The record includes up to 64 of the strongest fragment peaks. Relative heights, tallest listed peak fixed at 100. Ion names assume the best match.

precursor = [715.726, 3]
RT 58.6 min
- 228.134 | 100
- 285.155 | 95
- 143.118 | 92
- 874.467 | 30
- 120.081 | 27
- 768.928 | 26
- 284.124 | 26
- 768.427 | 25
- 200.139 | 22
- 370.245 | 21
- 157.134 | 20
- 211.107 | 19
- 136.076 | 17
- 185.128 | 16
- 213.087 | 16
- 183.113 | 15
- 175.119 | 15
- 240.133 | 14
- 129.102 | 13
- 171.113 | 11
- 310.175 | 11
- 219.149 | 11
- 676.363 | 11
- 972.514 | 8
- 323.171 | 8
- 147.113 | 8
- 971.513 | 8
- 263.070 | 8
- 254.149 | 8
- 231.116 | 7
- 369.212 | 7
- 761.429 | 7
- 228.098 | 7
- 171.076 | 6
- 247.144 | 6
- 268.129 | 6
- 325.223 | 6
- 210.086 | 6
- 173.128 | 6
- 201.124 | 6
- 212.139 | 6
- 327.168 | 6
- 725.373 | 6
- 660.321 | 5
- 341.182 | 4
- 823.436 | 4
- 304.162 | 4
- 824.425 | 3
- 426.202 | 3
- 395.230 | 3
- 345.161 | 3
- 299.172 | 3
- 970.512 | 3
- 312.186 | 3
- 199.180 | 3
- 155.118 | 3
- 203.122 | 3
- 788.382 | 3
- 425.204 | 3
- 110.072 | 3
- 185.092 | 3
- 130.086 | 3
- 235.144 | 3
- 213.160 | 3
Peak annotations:
- y1, 175.119
- y12++, 676.363
- y14++, 768.427
- y16++, 874.467
- b1, 171.113
- b2, 228.134
- b3, 285.155
- a1, 143.118
- a2, 200.139
- internal AL-CO, 157.134
- internal TV-CO, 173.128
- internal TV-H2O, 183.113
- internal PD-CO, 185.092
- internal AL, 185.128
- internal TV, 201.124
- internal PD, 213.087
- internal AAP, 240.133
- internal PDA, 284.124
- internal PTVA, 369.212
- y14++ 13C, 768.928
Peptide call: (+57.02)-LGGIPDALPTVAAPRPVC(+57.02)QR
Confidence: very low
Measured neutral mass: 2144.156 Da

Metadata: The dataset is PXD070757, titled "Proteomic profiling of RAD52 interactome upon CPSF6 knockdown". Source organism: Homo sapiens. Conditions of this sample: strain: HEK293T; material: cells; treatment: RAD52-FLAG bait; extract: anti-FLAG immunoprecipitation. Proteins were cut into peptides with trypsin. Tandem mass spectra were obtained on Q Exactive by means of HCD fragmentation.